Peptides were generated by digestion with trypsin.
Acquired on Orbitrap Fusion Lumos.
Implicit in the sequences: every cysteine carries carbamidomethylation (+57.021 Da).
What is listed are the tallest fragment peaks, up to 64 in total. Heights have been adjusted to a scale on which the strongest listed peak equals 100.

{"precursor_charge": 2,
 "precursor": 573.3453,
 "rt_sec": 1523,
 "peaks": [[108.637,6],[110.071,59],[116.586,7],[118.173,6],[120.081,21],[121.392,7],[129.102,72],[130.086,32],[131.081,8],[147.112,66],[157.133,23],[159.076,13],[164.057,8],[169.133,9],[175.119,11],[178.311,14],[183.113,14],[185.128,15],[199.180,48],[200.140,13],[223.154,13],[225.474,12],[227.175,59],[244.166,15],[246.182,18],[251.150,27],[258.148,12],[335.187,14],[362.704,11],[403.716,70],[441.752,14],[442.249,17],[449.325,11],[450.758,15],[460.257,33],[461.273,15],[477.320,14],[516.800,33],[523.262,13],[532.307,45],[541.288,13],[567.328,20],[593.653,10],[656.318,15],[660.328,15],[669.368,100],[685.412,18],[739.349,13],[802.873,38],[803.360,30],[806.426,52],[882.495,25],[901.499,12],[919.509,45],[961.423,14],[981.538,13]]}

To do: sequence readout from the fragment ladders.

The precursor's neutral mass is 1144.676 Da, given m/z 573.3453 and charge 2+.

Here is the y series, read from the C-terminus and starting from water plus a proton (19.018):
y1 147.112: +128.094 = K
y2 246.182: +99.070 = V
y? 461.273: +215.091 = maybe N + T, or Q + S; order not shown
y? 532.307: +71.034 = A
y? 669.368: +137.061 = H
y? 806.426: +137.058 = H
y? 919.509: +113.083 = L/I
Subtract the last y ion from the whole peptide (MH+): 226.17 = maybe L/I + L/I

b series | from N-terminus | start H+ (1.007):
b2 227.175: +226.168 = maybe L/I + L/I
b4 477.320: +250.145 = maybe H + L/I; order not shown
b6 685.412: +208.092 = maybe A + H; order not shown

Sequence with mass gaps: [226.168 Da]LHHA[215.091 Da]VK. Each L may be isoleucine.

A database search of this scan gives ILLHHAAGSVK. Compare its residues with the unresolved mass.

- IL: calculated 226.168, observed 226.168
- AGS: calculated 215.091, observed 215.091
The whole peptide comes to 1144.672 Da, against 1144.676 measured.

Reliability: 99%
Ions assigned:
y7	669.368
y1-H2O	129.102
y8++	403.716
y1	147.112
b2	227.175
imm H	110.071
y8	806.426
a2	199.180
y6	532.307
y9	919.509
y9++	460.257
y10++	516.800
y1-NH3	130.086
internal LH	251.150
b9-H2O	882.495
b6	685.412
y2	246.182
y5	461.273
b9++	450.758
b4	477.320
y7++	335.187
b9-H2O++	441.752
internal LH-CO	223.154
y9-H2O	901.499
y6-NH3++	258.148
a4	449.325